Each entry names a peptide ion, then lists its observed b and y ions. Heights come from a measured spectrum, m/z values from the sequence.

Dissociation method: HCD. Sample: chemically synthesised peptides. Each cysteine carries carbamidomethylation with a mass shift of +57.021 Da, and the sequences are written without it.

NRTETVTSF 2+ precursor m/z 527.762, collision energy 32
166.086;100 (y(1))
253.118;87 (y(2))
271.151;5 (b(2))
301.648;4 (b(5)(2+))
354.166;11 (y(3))
372.199;2 (b(3))
401.706;13 (b(7)(2+))
501.242;22 (b(4))
602.289;66 (b(5))
701.358;83 (b(6))
802.405;63 (b(7))
889.437;32 (b(8))

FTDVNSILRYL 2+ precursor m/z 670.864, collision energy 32
249.123;20 (b(2))
295.165;8 (y(2))
364.150;45 (b(3))
451.266;21 (y(3))
463.219;6 (b(4))
564.350;31 (y(4))
677.434;23 (y(5))
764.466;44 (y(6))
878.509;100 (y(7))
977.578;39 (y(8))
1092.605;81 (y(9))
1193.652;23 (y(10))

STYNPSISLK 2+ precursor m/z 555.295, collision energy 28
147.113;5 (y(1))
189.087;22 (b(2))
260.197;2 (y(2))
322.703;6 (y(6)(2+))
347.229;11 (y(3))
352.150;4 (b(3))
379.724;2 (y(7)(2+))
460.313;3 (y(4))
461.256;4 (y(8)(2+))
466.193;6 (b(4))
547.345;5 (y(5))
644.398;100 (y(6))
758.441;40 (y(7))
921.504;41 (y(8))

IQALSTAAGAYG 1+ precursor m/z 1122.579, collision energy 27
239.103;8 (y(2))
242.150;26 (b(2))
313.187;90 (b(3))
367.161;3 (y(4))
426.271;30 (b(4))
438.198;8 (y(5))
509.235;11 (y(6))
513.303;12 (b(5))
610.283;17 (y(7))
614.351;17 (b(6))
685.388;59 (b(7))
697.315;14 (y(8))
756.425;53 (b(8))
810.399;9 (y(9))
813.446;55 (b(9))
881.436;6 (y(10))
884.484;100 (b(10))
1047.547;42 (b(11))

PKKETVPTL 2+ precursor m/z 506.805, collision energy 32
132.102;14 (y(1))
226.155;19 (b(2))
233.150;27 (y(2))
330.202;93 (y(3))
342.208;7 (b(6)(2+))
354.250;6 (b(3))
390.734;27 (b(7)(2+))
429.271;3 (y(4))
441.258;26 (b(8)(2+))
483.293;7 (b(4))
584.340;10 (b(5))
683.409;100 (b(6))
780.461;4 (b(7))
787.456;10 (y(7))
881.509;7 (b(8))
915.551;6 (y(8))